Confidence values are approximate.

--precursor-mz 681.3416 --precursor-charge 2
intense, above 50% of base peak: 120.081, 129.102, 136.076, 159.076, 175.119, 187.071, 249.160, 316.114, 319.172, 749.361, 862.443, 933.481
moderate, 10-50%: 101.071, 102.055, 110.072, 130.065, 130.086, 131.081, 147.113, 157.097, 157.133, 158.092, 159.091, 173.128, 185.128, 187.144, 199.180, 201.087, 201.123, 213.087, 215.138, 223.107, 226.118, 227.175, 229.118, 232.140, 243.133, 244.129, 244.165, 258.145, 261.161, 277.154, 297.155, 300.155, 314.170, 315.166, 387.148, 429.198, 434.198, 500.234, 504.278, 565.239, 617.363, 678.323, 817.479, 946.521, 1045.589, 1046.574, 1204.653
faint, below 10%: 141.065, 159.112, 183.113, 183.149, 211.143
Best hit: DAELAIALMDGSR
Confidence in the match: 99%
Molecular formula: C56H96N16O21S; Calculated mass: 1360.6657 Da; Precursor error: +2.2 ppm; Share of listed intensity explained: 42%; Cleavages seen: 10 of 12; Species: Drosophila melanogaster; Residues the ladder does not order: D1-A2, G11-S12
Marked peaks:
- 175.119: y1
- 319.172: y3
- 434.198: y4
- 565.239: y5
- 678.323: y6
- 749.361: y7
- 862.443: y8
- 933.481: y9
- 1046.574: y10
- 187.071: b2
- 316.114: b3
- 429.198: b4
- 500.234: b5
- 158.092: y1-NH3
- 159.076: a2
- 314.170: internal AEL
- 102.055: imm(E)

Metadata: Taxonomy: Drosophila melanogaster. Proteins were digested with trypsin. Mass spectrometer: Q Exactive. Fragmentation method: HCD.